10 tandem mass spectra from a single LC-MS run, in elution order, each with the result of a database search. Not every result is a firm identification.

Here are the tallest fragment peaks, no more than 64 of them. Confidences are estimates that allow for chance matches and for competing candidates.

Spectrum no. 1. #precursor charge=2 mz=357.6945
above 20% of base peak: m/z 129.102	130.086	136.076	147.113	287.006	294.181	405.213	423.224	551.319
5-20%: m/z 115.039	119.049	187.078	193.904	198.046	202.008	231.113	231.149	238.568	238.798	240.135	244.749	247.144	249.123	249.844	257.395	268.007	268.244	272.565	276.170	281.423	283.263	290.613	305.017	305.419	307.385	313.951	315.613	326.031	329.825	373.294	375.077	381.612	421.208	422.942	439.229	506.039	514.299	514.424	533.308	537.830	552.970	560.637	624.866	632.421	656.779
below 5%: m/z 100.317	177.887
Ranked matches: unknown
Observed mass: 713.374 Da

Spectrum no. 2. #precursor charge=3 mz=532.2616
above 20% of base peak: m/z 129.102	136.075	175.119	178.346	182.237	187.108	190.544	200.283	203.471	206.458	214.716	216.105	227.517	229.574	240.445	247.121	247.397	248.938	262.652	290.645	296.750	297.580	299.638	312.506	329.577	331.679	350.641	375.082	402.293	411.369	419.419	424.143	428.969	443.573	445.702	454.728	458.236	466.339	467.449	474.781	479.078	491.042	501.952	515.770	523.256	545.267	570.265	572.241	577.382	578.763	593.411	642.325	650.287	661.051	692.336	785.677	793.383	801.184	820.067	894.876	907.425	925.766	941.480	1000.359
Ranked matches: unknown
Observed mass: 1593.763 Da

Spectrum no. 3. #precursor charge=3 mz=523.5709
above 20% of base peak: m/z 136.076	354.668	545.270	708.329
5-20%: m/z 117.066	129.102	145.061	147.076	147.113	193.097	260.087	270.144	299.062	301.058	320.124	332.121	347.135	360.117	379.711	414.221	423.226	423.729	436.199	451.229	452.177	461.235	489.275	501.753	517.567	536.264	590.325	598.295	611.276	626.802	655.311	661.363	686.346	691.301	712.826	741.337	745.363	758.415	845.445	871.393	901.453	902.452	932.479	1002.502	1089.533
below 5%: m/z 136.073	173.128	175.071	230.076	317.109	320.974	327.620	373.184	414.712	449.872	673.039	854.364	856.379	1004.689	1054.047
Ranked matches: no peptide assigned
Observed mass: 1567.691 Da

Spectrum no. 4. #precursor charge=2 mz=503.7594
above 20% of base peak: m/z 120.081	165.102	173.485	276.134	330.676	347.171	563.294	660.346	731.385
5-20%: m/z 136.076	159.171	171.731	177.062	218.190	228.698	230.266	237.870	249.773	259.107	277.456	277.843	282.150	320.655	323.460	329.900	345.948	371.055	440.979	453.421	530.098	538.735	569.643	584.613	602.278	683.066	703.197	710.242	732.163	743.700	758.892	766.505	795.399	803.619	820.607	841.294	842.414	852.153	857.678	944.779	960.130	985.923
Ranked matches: unassigned
Observed mass: 1005.504 Da

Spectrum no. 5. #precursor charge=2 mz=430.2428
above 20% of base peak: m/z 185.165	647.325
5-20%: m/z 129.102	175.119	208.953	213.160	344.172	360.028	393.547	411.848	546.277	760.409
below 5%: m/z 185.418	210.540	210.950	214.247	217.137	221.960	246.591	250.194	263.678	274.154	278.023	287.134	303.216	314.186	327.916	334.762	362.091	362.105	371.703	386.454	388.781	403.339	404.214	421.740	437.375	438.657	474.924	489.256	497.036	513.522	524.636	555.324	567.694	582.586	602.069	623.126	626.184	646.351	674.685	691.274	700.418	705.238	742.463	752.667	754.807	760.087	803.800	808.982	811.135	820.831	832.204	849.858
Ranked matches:
1. VITGQWR (good)
Error: -0.2 ppm; Observed mass: 858.471 Da
Explained peaks:
y1+ 175.119
y3+ 489.256
y4+ 546.277
y5+ 647.325
y6+ 760.409
b2+ 213.160
y2-NH3+ 344.172
y6-H2O++ 371.703
a2+ 185.165
internal TGQ 287.134

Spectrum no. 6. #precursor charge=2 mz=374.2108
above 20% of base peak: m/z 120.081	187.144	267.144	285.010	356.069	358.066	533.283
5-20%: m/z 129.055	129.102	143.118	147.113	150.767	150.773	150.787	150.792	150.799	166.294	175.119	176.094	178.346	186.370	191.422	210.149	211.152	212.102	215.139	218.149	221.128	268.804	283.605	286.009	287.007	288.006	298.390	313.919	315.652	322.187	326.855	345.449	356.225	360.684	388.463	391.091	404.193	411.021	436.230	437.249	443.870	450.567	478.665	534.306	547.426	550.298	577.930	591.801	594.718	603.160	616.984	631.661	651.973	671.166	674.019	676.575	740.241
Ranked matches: no reliable match
Observed mass: 746.407 Da

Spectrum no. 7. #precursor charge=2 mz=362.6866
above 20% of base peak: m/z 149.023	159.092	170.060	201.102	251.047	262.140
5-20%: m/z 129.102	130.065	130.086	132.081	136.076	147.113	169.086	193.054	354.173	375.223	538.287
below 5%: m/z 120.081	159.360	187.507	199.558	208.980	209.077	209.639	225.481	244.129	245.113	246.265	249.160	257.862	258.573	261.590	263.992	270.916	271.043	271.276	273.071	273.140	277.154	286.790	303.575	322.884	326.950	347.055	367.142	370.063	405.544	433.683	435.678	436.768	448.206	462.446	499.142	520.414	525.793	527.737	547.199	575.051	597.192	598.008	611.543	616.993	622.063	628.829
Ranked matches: no confident match
Observed mass: 723.359 Da

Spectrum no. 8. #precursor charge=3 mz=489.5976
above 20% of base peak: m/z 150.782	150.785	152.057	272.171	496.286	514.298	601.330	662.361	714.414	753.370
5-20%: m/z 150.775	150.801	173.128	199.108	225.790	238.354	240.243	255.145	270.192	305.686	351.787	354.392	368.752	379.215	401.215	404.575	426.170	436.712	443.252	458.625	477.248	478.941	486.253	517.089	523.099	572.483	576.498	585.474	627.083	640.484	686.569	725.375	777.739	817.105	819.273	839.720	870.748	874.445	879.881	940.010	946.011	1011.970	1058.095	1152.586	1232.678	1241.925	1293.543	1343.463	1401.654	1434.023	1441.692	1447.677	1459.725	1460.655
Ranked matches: unidentified
Observed mass: 1465.771 Da

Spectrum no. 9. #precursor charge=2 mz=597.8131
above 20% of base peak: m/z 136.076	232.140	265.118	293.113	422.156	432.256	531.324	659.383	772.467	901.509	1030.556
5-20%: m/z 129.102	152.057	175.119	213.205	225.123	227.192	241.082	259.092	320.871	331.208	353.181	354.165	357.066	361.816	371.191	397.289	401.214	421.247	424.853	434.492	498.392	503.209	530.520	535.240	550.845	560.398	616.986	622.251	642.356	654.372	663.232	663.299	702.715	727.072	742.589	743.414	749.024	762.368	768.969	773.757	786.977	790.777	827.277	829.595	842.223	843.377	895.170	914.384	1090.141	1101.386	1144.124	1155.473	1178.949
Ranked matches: unknown
Observed mass: 1193.612 Da

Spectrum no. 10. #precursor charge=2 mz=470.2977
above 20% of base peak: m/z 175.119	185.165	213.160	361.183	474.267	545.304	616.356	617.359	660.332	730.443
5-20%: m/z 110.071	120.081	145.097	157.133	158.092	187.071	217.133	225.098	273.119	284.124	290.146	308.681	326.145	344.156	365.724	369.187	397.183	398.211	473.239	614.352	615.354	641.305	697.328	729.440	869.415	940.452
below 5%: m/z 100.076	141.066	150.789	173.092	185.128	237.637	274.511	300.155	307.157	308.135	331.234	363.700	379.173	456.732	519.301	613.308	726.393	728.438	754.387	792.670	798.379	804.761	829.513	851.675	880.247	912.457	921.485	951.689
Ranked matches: unknown
Observed mass: 938.581 Da

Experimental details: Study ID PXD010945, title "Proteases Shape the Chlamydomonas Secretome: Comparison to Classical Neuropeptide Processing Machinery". Source species: Chlamydomonas reinhardtii. Experimental condition: material: soluble secretome of mating gametes; extract: SDS-PAGE gel slice, tryptic digest. Digestion: trypsin. Mass spectrometer used: Orbitrap Fusion.